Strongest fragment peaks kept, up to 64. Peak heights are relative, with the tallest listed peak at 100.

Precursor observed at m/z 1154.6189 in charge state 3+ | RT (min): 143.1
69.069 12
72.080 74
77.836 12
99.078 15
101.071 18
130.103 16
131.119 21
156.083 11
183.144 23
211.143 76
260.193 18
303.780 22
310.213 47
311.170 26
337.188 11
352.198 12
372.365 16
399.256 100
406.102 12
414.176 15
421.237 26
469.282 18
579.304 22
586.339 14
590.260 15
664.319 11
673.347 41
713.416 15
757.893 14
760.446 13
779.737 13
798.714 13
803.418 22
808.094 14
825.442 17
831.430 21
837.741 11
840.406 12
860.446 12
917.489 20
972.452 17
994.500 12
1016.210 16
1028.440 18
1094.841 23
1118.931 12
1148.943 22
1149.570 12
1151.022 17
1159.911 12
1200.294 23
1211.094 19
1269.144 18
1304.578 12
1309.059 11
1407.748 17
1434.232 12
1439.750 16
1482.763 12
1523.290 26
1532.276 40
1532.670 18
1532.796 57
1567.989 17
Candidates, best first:
#1 KSTTGDGLEWGVLLGFGPGLTVETVVLQSVPIVA plus a sodium ion in place of a proton (+21.982 Da), site not determined	uncertain
Ions assigned:
72.08: V immonium
101.07: Q immonium
310.21: int. VPI
399.26: y4
713.42: y7
757.89: b15²⁺
831.43: b16²⁺
1148.94: p-NH3³⁺
1211.09: b24-NH3²⁺
1269.14: b25²⁺
1439.75: b14-H2O
1482.76: b29²⁺
1523.29: b30-H2O²⁺

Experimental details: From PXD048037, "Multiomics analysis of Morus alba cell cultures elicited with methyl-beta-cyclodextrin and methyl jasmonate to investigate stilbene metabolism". organism=Morus alba. Sample details: material: suspension culture cells; extract: total protein, phenol extraction, tryptic digest. Proteins were subjected to digestion with trypsin. MS/MS on 6550 iFunnel Q-TOF LC/MS, fragmentation by CID.